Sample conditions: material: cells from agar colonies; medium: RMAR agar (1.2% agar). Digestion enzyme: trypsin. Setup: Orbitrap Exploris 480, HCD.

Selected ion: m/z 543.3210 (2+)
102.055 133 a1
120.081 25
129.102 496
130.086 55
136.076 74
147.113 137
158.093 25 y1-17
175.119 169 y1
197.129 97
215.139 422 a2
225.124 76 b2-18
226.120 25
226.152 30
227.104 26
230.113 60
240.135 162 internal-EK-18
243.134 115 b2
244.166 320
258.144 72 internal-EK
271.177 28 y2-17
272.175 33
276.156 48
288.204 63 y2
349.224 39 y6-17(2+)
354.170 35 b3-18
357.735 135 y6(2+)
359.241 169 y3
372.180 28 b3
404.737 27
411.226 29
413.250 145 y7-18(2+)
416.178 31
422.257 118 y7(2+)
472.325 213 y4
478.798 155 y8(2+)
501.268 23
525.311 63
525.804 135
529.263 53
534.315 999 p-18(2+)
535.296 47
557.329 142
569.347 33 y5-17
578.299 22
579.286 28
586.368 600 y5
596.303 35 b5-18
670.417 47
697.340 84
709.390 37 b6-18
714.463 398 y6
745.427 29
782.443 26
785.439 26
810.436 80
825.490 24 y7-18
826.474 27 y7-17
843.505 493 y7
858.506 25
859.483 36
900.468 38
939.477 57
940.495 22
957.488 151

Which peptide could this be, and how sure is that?
ELEKNLALR (high, 99%)
Likely co-fragmented peptide: KGDDIPALEK (2+, m/z 543.30): y1 147.11, y2 276.16, b4 416.18, b5 529.26, y5 557.33, y6 670.42, y7 785.44, b8 810.44, y8 900.47, b9 939.48, y9 957.49